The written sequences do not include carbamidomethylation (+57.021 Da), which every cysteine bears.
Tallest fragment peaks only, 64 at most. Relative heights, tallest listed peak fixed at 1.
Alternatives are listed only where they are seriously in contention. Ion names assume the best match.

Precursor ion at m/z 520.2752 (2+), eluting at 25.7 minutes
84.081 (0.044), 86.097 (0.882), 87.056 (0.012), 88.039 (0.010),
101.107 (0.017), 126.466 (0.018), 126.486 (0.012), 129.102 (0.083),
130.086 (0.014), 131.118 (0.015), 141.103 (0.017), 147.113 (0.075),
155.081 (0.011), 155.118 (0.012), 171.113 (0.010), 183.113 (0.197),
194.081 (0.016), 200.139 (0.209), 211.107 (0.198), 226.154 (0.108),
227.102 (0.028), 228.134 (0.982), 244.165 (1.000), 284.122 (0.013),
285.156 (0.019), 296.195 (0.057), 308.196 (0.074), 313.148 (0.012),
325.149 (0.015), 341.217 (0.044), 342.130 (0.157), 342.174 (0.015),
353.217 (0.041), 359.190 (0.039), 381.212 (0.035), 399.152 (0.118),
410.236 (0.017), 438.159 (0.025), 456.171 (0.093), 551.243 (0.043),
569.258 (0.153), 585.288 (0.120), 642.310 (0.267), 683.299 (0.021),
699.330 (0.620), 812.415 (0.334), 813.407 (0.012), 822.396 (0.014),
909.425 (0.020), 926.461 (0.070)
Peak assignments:
- y1, 147.113
- y2, 244.165
- y3, 359.190
- y5, 585.288
- y6, 642.310
- y7, 699.330
- y8, 812.415
- y9, 926.461
- b2, 228.134
- b3, 341.217
- y1-H2O, 129.102
- y1-NH3, 130.086
- y2-H2O, 226.154
- y6-NH3++, 313.148
- y9-NH3, 909.425
- b2-NH3, 211.107
- b4-NH3, 381.212
- a2, 200.139
- GP internal, 155.081
- LG internal, 171.113
- PE internal, 227.102
- GPE internal, 284.122
- NLG internal, 285.156
- PED internal, 342.130
- GPED internal, 399.152
- imm. K-NH3, 84.081
- imm. L/I, 86.097
- imm. N, 87.056
- imm. D, 88.039
- imm. K, 101.107
Sequence: LNLGGPEDPK (very high, 99%)
Mods: none
Chemical formula: C45H74N12O16
Precursor mass error: +1.2 ppm
Protein's organism: Sordaria macrospora
Precursor neutral mass: 1038.536 Da
Cleavage: one end was not made by the enzyme
Order not shown by the fragments: P6-E7

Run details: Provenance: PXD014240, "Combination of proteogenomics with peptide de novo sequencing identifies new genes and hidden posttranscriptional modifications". Taxonomy: Sordaria macrospora. Proteins were subjected to digestion with trypsin.